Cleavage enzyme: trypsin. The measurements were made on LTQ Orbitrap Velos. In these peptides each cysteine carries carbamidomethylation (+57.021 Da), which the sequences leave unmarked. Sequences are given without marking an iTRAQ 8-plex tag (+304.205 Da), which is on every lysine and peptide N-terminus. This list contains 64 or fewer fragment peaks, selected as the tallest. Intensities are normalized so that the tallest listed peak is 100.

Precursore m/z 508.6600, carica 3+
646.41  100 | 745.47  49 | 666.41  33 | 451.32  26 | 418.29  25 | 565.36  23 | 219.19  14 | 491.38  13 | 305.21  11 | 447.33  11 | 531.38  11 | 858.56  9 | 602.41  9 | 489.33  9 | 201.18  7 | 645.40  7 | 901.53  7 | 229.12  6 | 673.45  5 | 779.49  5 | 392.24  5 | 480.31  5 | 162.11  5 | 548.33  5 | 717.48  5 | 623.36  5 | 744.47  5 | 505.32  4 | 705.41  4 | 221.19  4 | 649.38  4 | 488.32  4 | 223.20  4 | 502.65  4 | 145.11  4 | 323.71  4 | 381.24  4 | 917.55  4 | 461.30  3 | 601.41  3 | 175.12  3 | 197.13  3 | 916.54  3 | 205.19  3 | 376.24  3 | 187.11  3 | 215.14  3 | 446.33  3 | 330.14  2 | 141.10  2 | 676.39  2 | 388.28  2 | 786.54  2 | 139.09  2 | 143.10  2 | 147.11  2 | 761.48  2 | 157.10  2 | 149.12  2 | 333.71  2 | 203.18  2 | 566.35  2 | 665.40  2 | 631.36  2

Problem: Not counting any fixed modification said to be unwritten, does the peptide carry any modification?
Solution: No modifications to list.

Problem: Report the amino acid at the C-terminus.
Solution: Lysine, i.e. K.

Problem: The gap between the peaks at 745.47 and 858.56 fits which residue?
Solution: Subtraction gives 113.09, which matches the residue mass of leucine or isoleucine (L/I) (113.08).

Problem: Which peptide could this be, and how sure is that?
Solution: LLDVLTNK
Assignment confidence: secure

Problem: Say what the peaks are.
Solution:
ion	m/z
b(3)	646.41
b(4)	745.47
y(3)	666.41
y(1)	451.32
b(1)	418.29
y(2)	565.36
cleaved tag	305.21
b(2)	531.38
b(5)	858.56
internal-LD	229.12
y(4)	779.49
y(2)-17	548.33
a(4)	717.48
y(3)-17	649.38
prec-18(3+)	502.65
y(4)-18(2+)	381.24
internal-LT-18	197.13
internal-LT	215.14
y(4)-18	761.48
y(3)(2+)	333.71

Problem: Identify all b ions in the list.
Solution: b1, b2, b3, b4 and b5.

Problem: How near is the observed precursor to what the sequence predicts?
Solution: Referenced to the computed m/z of 508.6587, the error is +2.5 ppm.